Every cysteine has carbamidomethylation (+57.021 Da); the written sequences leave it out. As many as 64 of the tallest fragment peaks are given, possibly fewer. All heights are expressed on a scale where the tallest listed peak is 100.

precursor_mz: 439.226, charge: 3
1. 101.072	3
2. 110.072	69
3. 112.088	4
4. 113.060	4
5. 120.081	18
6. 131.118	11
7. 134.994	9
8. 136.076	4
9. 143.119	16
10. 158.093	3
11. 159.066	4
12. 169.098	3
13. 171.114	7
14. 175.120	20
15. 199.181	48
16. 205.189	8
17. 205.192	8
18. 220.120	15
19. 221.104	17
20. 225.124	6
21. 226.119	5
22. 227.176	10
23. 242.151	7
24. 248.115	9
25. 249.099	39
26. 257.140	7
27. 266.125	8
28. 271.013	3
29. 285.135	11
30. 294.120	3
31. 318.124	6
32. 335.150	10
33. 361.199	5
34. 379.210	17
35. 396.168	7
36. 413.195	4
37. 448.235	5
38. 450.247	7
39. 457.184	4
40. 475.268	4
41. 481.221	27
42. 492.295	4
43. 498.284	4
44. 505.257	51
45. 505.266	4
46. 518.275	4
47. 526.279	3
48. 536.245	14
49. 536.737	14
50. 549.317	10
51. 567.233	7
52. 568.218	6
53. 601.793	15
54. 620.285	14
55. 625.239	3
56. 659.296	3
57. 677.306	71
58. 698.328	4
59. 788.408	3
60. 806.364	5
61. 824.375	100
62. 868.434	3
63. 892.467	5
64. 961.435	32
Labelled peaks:
101.072,immonium Q
110.072,immonium H
112.088,immonium R-NH3
120.081,immonium F
143.119,GL-CO internal
158.093,y1-NH3
171.114,GL internal
175.120,y1
199.181,a2
227.176,b2
242.151,LQ internal
257.140,HF-CO internal
266.125,QH internal
285.135,HF internal
318.124,y2-NH3
335.150,y2
379.210,LQH internal
413.195,QHF internal
448.235,y3
457.184,HFGD internal
475.268,b4-NH3
481.221,y8 2+
492.295,b4
505.257,y4
526.279,LQHF internal
536.245,y9-H2O 2+
536.737,y9-NH3 2+
601.793,y10 2+
620.285,y5
659.296,y6-H2O
677.306,y6
806.364,y7-H2O
824.375,y7
868.434,b8
961.435,y8
Candidate: ILQHFGDGLCR, probability 0.99
Mods: only the fixed ones
Matched intensity: 74%
Cleavages seen: 10 of 10
Organism: Homo sapiens

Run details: The material is from Homo sapiens. Sample conditions: strain: U2OS; material: cells; method: Q Exactive HF; fraction: F2. The protease here was trypsin. The peptide ions were fragmented by HCD.